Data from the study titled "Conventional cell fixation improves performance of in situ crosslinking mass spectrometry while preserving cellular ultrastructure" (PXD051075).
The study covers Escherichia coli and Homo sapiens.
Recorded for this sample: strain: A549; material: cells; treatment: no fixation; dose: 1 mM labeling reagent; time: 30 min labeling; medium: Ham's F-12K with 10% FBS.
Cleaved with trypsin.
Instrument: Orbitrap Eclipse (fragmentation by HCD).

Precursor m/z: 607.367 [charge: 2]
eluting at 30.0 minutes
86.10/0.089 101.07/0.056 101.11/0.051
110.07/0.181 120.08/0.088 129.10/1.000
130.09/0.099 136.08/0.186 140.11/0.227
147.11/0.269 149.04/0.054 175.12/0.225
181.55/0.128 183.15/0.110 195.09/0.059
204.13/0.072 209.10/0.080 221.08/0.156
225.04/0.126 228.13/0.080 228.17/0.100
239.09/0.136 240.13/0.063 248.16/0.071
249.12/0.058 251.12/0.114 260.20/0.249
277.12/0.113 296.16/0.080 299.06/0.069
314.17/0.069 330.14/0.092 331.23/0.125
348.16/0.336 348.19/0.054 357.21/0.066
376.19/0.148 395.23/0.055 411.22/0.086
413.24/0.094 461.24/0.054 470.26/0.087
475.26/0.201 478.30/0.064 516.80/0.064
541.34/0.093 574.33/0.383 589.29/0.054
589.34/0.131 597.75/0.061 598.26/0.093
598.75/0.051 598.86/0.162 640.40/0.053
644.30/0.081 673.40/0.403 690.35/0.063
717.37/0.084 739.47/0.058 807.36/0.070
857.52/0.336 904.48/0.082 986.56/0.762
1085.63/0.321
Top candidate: KVEK(prop)VVVSNR [very likely, 90%]
Mods: propionylation on K4; Chemical formula: C53H96N16O16; Calculated mass: 1212.7190 Da; Explained intensity: 38%; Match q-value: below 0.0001; Source protein: Heat shock protein HSP 90-alpha (HSP90AA1, P07900); Protein's organism: Homo sapiens; Residues the ladder does not order: S8-N9
Peak annotations: 986.56 = y8 | 673.40 = y6 | 574.33 = y5 | 857.52 = y7 | 1085.63 = y9 | 175.12 = y1 | 475.26 = y4 | 598.86 = prec-NH3++ | 376.19 = y3 | 228.17 = b2 | 413.24 = int. VEK(prop) | 541.34 = b4 | 357.21 = b3 | 739.47 = b6 | 395.23 = int. VEK(prop)-H2O | 640.40 = b5 | 101.11 = a1